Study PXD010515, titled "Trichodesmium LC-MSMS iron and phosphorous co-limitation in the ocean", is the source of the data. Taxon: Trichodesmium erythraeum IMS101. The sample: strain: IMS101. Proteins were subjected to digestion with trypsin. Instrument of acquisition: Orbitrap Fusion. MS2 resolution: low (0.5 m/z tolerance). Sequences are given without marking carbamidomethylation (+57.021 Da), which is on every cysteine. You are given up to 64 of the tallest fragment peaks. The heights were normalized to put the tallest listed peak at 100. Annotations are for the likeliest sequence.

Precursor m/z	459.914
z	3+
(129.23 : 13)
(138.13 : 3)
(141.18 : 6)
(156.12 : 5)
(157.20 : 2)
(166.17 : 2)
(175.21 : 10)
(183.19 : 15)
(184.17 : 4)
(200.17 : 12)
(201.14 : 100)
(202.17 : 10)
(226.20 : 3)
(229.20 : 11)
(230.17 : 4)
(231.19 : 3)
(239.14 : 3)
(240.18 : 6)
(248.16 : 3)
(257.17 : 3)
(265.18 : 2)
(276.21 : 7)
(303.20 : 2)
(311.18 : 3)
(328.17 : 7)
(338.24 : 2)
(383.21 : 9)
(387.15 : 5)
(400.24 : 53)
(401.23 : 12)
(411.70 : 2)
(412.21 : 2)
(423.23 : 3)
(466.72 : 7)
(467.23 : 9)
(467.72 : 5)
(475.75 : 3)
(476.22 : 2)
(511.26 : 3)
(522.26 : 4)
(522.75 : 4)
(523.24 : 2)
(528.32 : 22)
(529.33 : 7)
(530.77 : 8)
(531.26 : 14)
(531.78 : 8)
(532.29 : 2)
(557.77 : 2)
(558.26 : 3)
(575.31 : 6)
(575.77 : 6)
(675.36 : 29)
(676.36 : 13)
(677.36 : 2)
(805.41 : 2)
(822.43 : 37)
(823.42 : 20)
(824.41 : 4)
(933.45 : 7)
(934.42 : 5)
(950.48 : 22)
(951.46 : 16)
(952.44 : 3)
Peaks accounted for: y1 175.21, y2 303.20, y3 400.24, y4 528.32, y5 675.36, y5^2 338.24, y6 822.43, y6^2 411.70, y7 950.48, y7^2 475.75, y9^2 575.31, b2 229.20, y3-17 383.21, y4-17 511.26, a2 201.14, y7-17^2 or y7-18^2 467.23, y8-17^2 or y8-18^2 531.26, y3 iso1 401.23, y5 iso1 676.36, y6 iso1 823.42, y7 iso1 951.46
Putative peptide: DLAQQFFKPQR
ID confidence: almost certain
Chemical formula: C63H96N18O17
Matched intensity: 65%
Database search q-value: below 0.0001
Protein: Flavin reductase-like, FMN-binding (Tery_1919, Q114A0)
Residues: 78-88
Neutral mass: 1376.720 Da
Stretches of unproven order: D1-L2, A3-Q4